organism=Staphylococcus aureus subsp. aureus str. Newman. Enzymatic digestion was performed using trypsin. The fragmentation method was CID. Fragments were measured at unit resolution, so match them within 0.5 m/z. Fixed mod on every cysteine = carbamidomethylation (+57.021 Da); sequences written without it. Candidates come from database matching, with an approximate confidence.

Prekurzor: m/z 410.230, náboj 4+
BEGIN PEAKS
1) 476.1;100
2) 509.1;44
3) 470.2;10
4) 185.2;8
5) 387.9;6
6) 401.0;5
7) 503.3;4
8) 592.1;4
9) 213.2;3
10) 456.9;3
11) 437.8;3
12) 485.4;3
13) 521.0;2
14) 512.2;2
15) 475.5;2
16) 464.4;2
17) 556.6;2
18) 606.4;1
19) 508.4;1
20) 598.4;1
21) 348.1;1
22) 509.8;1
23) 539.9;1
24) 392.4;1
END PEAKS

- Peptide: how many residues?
  It has 15 residues.

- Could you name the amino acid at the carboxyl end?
  K = lysine.

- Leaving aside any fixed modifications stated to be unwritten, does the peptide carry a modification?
  No modification to report.

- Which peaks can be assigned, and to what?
  y_4 = 485.4, y_8^2 = 456.9, y_11^2 +AAQ = 592.1, y_13^3 +DK = 476.1, y_14^3 +V = 509.1, b_2 +LV = 213.2, y_13-H2O^3 = 470.2, a_2 = 185.2

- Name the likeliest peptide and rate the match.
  {"LVDKAAQSNLIHSNK": "99%"}